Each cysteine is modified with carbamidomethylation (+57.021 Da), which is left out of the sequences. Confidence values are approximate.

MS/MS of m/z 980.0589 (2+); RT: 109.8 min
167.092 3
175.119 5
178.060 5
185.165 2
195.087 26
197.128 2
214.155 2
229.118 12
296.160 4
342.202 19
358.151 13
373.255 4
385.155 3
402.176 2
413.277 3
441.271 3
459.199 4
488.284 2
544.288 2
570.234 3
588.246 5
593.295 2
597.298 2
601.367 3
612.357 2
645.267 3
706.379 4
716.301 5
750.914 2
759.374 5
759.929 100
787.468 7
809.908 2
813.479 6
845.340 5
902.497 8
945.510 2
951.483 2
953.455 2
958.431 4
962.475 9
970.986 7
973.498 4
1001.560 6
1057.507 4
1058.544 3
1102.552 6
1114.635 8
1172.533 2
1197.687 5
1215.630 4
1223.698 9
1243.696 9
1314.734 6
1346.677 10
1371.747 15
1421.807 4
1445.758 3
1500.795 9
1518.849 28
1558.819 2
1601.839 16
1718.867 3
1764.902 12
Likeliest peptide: VELVPPTPAEIPAAIQSVK 90%
Mods: none; Formula: C90H151N21O27; Calculated mass: 1958.1088 Da; Cleavages seen: 8 of 18; Order not shown by the fragments: V1-E2, P6-T7, P8-I11, A14-K19
Peaks accounted for:
167.092 3 ?
175.119 5 ?
178.060 5 ?
185.165 2 ?
195.087 26 ?
197.128 2 int VP
214.155 2 ?
229.118 12 b2
296.160 4 int PPT
342.202 19 b3
358.151 13 ?
373.255 4 ?
385.155 3 ?
402.176 2 ?
413.277 3 a4
441.271 3 b4
459.199 4 ?
488.284 2 ?
544.288 2 ?
570.234 3 ?
588.246 5 ?
593.295 2 int PPTPAE
597.298 2 ?
601.367 3 ?
612.357 2 y12++
645.267 3 ?
706.379 4 ?
716.301 5 ?
750.914 2 y15-H2O++
759.374 5 ?
759.929 100 y15++
787.468 7 ?
809.908 2 ?
813.479 6 y8
845.340 5 ?
902.497 8 ?
945.510 2 ?
951.483 2 ?
953.455 2 ?
958.431 4 ?
962.475 9 ?
970.986 7 ?
973.498 4 ?
1001.560 6 ?
1057.507 4 ?
1058.544 3 ?
1102.552 6 ?
1114.635 8 ?
1172.533 2 ?
1197.687 5 ?
1215.630 4 ?
1223.698 9 y12
1243.696 9 b12
1314.734 6 b13
1346.677 10 ?
1371.747 15 ?
1421.807 4 y14
1445.758 3 ?
1500.795 9 ?
1518.849 28 y15
1558.819 2 ?
1601.839 16 ?
1718.867 3 ?
1764.902 12 ?
Probable second peptide in the scan: GHYTEGAELVDSVLDVVR, charge 2, m/z 979.99; its peaks: y1 175.119, b2 195.087, b3 358.151, y3 373.255, b4 459.199, y4 488.284, y5 601.367, b7 716.301, y7 787.468, b8 845.340, y8 902.497, b9 958.431, y9 1001.560, y13 1371.747, y14 1500.795, y15 1601.839, y16 1764.902

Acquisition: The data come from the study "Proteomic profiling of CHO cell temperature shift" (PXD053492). In terms of species, the sample is from Cricetulus griseus. Experimental condition: strain: CHO-K1 (monoclonal antibody producing); material: cells; medium: SFM-II; treatment: temperature shift to 31 °C. For digestion, trypsin was used. Mass spectrometer Orbitrap Eclipse, fragmentation HCD.